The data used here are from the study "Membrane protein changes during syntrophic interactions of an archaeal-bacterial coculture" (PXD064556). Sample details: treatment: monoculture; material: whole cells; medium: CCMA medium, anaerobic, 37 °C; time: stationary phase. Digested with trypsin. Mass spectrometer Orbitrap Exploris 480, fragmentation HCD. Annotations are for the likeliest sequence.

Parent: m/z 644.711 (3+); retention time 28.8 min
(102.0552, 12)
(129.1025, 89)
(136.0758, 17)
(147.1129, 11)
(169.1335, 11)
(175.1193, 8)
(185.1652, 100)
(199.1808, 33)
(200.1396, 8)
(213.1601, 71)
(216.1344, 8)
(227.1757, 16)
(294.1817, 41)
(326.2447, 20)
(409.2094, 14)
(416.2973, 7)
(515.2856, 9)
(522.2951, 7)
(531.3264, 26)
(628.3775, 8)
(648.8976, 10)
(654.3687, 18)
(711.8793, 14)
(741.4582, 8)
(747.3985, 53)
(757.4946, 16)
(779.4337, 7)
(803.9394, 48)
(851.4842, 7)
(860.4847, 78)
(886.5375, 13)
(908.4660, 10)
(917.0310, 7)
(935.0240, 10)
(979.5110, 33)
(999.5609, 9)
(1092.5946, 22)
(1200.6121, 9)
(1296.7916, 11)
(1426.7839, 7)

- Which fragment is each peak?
  y1 = 147.1129, y2 = 294.1817, y3 = 409.2094, y4 = 522.2951, y6 = 779.4337, y7 = 908.4660, y8 = 979.5110, y9 = 1092.5946, y11++ = 654.3687, y12++ = 711.8793, y13++ = 747.3985, y14++ = 803.9394, y15++ = 860.4847, y16++ = 917.0310, b2 = 213.1601, b3 = 326.2447, y1-H2O = 129.1025, y15-H2O++ = 851.4842, a2 = 185.1652, int. IL-CO = 199.1808, int. SK = 216.1344, int. IL = 227.1757, immonium E = 102.0552

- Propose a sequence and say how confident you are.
  VILIADSKIAEEKIDFK
Confidence: secure
Probable co-eluting peptide: AKDTYEAEEDKPVTLEIIDKIR, 4+, precursor 644.84. Ions: y1 = 175.1193, b2 = 200.1396, y3 = 416.2973, y4 = 531.3264, y6 = 757.4946, y7 = 886.5375, y11 = 1296.7916